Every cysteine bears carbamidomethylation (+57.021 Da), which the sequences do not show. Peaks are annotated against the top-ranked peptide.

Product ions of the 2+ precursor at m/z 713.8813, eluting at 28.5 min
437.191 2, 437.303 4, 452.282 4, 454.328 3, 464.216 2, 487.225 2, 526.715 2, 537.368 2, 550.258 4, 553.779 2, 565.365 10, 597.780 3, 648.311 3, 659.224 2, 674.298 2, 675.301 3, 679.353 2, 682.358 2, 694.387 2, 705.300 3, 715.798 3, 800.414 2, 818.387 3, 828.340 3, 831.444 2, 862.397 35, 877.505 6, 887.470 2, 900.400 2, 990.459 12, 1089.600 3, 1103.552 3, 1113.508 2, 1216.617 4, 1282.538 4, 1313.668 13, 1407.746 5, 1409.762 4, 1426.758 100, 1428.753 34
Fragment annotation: b4 437.303; PLLQ internal 452.282; y8-NH3^2 487.225; a5 537.368; y4 550.258; b5 565.365; y7 862.397; b8 877.505; y8 990.459; b10 1089.600; y9 1103.552; y10 1216.617; y11 1313.668; precursor 1426.758
Proposed sequence: LPLLQPSQPDYR (very strong, 99%)
PTMs: none
Precursor error: -9.5 ppm
Intensity explained: 67%
Taxon: Periconia digitata

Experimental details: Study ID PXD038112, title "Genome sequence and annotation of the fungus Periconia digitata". The analysed material came from Periconia digitata. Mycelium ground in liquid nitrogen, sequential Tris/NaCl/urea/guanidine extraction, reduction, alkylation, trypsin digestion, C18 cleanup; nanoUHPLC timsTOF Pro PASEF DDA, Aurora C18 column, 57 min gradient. Conditions of this sample: strain: Y3 (CNCM I-4278); material: mycelium. The protein sample was treated with trypsin for digestion. Acquisition instrument: timsTOF Pro.